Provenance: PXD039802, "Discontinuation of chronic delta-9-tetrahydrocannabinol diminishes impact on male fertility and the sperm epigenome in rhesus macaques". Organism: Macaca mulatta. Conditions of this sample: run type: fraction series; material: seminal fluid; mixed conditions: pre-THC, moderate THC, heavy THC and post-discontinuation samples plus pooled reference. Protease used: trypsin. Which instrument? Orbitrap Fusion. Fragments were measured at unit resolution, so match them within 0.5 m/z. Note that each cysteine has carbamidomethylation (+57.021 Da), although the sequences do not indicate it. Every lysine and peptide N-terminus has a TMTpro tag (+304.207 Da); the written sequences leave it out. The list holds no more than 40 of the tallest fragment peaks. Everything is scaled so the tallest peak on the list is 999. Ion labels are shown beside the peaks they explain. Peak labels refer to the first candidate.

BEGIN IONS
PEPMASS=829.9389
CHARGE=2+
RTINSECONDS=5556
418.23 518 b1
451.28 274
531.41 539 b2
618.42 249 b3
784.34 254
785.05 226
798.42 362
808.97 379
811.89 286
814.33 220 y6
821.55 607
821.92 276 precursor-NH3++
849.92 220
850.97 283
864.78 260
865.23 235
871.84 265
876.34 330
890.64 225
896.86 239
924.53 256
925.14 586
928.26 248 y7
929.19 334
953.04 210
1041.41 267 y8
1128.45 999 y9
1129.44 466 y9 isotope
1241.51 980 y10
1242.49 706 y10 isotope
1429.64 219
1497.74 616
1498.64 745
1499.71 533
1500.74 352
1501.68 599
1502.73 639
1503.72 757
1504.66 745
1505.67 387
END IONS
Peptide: LISLNMNFCSR
Chance of being right: 0.99
Chemical formula: C65[13C]7H120N18[15N]2O20S2 | Monoisotopic mass: 1657.8605 Da | Precursor mass error: +1.7 ppm | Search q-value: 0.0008 | Measured neutral mass: 1657.863 Da | Residues the ladder does not order: M6-R11